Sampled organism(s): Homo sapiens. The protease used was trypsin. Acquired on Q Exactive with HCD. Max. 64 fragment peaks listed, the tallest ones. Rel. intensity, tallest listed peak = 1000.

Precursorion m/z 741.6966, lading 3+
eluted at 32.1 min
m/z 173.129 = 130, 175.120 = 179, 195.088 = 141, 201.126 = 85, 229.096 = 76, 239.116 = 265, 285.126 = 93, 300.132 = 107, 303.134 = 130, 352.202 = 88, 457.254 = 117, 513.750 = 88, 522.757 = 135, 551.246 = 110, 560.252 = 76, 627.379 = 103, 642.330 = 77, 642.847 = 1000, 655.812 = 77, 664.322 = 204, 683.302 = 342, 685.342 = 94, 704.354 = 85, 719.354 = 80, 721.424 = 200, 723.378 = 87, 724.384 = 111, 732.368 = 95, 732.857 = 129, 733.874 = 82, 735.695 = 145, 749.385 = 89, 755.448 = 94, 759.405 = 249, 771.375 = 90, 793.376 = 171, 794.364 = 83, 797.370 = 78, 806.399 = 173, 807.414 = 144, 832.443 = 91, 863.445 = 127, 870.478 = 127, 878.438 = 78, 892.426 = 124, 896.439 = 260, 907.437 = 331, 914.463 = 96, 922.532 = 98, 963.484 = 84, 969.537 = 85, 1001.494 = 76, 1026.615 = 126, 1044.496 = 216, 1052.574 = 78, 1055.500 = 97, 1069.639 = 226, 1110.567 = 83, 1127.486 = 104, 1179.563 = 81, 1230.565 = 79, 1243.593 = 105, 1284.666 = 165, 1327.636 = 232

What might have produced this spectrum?
HGMKDDIVPWHTSMQVADR (0.99)

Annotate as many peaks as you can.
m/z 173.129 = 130 [?], 175.120 = 179 [y1], 195.088 = 141 [b2], 201.126 = 85 [?], 229.096 = 76 [?], 239.116 = 265 [?], 285.126 = 93 [b5 2+], 300.132 = 107 [?], 303.134 = 130 [?], 352.202 = 88 [?], 457.254 = 117 [?], 513.750 = 88 [y9-H2O 2+], 522.757 = 135 [y9 2+], 551.246 = 110 [b5-H2O], 560.252 = 76 [?], 627.379 = 103 [?], 642.330 = 77 [?], 642.847 = 1000 [?], 655.812 = 77 [y11-NH3 2+], 664.322 = 204 [y11 2+], 683.302 = 342 [?], 685.342 = 94 [?], 704.354 = 85 [?], 719.354 = 80 [y6], 721.424 = 200 [?], 723.378 = 87 [?], 724.384 = 111 [?], 732.368 = 95 [?], 732.857 = 129 [?], 733.874 = 82 [?], 735.695 = 145 [precursor-H2O 3+], 749.385 = 89 [?], 755.448 = 94 [?], 759.405 = 249 [?], 771.375 = 90 [?], 793.376 = 171 [?], 794.364 = 83 [?], 797.370 = 78 [b7], 806.399 = 173 [y7], 807.414 = 144 [?], 832.443 = 91 [?], 863.445 = 127 [?], 870.478 = 127 [?], 878.438 = 78 [b8-H2O], 892.426 = 124 [?], 896.439 = 260 [b8], 907.437 = 331 [y8], 914.463 = 96 [?], 922.532 = 98 [?], 963.484 = 84 [?], 969.537 = 85 [?], 1001.494 = 76 [?], 1026.615 = 126 [?], 1044.496 = 216 [y9], 1052.574 = 78 [?], 1055.500 = 97 [?], 1069.639 = 226 [?], 1110.567 = 83 [?], 1127.486 = 104 [?], 1179.563 = 81 [b10], 1230.565 = 79 [y10], 1243.593 = 105 [?], 1284.666 = 165 [?], 1327.636 = 232 [y11]

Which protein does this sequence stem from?
Palmitoyl-protein thioesterase ABHD10, mitochondrial (ABHD10, Q9NUJ1), residues 245 to 263.

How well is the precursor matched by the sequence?
Since the calculated m/z is 741.6860, the error works out to +14.3 ppm.